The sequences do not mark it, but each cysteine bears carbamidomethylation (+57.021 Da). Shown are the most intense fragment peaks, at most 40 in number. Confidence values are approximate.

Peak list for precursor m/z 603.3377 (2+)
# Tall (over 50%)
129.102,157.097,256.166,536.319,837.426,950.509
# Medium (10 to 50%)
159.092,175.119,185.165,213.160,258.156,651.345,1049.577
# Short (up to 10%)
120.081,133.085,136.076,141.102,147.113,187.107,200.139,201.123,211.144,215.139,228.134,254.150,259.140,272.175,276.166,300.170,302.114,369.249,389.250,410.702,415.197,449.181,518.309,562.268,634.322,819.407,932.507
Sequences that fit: {"[+43.0058]-IVIWDFLTR": "99%"}
Molecular formula: C58H88N14O14; Theoretical neutral mass: 1204.6604 Da; Neutral mass: 1204.661 Da; Order not shown by the fragments: none
Ion assignments:
  120.08 immonium F
  129.10 a1+
  157.10 b1+
  159.09 immonium W
  175.12 y1+
  185.17 int(VI-CO)
  213.16 int(VI)
  215.14 int(LT)
  256.17 b2+
  258.16 y2-H2O+
  259.14 y2-NH3+
  272.18 int(IW-CO)
  276.17 y2+
  300.17 int(IW)
  302.11 int(WD)
  369.25 b3+
  389.25 y3+
  410.70 y6-NH3++
  415.20 int(IWD)
  449.18 int(WDF)
  518.31 y4-H2O+
  536.32 y4+
  562.27 int(IWDF)
  634.32 y5-NH3+
  651.35 y5+
  819.41 y6-H2O+
  837.43 y6+
  932.51 y7-H2O+
  950.51 y7+
  1049.58 y8+

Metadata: The sample derives from Homo sapiens. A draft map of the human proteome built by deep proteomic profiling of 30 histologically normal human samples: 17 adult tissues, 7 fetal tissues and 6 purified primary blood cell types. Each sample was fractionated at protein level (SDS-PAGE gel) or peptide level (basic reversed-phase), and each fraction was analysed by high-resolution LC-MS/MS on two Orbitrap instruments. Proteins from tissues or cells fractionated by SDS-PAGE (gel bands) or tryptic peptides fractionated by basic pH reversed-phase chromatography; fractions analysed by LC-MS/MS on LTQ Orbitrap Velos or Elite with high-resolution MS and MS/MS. Recorded for this sample: clinical group: histologically normal; time: adult; material: monocytes; extract: basic reversed-phase peptide fractionation; method: basic reversed-phase fractionation, LTQ Orbitrap Elite; fraction: 06. Cleavage enzyme: trypsin. Peptides were fragmented with HCD.